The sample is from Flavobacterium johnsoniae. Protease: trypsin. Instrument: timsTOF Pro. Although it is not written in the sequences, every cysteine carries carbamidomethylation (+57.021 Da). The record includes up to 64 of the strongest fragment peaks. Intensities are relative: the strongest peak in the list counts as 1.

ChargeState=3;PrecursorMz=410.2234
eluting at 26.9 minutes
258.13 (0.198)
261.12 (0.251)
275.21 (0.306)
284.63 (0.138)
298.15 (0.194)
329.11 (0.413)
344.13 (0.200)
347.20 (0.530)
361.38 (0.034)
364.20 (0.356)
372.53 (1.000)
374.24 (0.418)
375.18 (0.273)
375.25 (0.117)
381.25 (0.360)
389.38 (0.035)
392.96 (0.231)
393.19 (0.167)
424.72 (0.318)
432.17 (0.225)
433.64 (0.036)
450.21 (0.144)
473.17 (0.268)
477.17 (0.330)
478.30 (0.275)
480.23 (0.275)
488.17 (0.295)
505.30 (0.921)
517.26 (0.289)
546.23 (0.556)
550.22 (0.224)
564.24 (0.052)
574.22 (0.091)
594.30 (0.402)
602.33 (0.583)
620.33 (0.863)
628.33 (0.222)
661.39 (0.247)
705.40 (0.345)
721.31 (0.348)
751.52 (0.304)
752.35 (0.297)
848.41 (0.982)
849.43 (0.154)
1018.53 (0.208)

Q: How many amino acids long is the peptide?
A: It contains 11 residues.

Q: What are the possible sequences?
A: LPGIPMDETKK - high

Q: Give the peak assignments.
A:
275.21,y2
344.13,internal-PMD
372.53,y10^3+
381.25,b4
424.72,y7^2+
477.17,internal-MDET
478.30,b5
505.30,y4
574.22,internal-PMDET
620.33,y5
848.41,y7
1018.53,y9